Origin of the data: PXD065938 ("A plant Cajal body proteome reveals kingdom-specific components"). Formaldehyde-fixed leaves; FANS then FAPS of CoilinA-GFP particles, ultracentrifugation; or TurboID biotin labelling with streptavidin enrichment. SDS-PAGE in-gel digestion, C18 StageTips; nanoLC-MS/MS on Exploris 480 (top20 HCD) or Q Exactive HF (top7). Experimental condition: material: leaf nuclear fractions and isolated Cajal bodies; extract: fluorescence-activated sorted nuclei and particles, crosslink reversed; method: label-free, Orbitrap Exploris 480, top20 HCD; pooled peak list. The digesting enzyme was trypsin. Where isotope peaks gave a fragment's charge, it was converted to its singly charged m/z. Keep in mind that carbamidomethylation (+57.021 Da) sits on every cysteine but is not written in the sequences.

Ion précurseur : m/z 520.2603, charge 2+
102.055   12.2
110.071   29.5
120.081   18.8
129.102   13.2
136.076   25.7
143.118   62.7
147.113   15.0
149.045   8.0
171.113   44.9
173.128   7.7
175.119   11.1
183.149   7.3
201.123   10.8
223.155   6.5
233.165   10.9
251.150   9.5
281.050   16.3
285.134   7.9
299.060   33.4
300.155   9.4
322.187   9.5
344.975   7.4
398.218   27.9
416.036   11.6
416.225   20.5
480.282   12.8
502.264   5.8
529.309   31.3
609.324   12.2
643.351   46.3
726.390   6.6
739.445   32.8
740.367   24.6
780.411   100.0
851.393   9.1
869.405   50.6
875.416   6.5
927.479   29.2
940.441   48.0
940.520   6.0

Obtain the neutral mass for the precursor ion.
Neutral mass = 2 × (m/z − 1.00728) = 1038.506 Da.

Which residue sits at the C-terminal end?
Arginine (R)

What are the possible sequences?
VAEMRMFR, 98%

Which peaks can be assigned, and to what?
y1 175.12; y2 322.19; y4 609.32; y5 740.37; y6 869.41; y7 940.44; b2 171.11; b3 300.16; y6-H2O 851.39; a2 143.12; immonium E 102.06; immonium F 120.08

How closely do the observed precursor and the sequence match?
The calculated value is m/z 520.2624, and the resulting error is -4.1 ppm.

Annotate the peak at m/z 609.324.
The ion observed at m/z 609.324 is y4. It represents the last 4 residues (RMFR), charge 1+.

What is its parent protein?
Uncharacterized protein LOC142165518 (LOC142165518, A0AC58S5D3, Nicotiana tabacum), residues 149 to 156.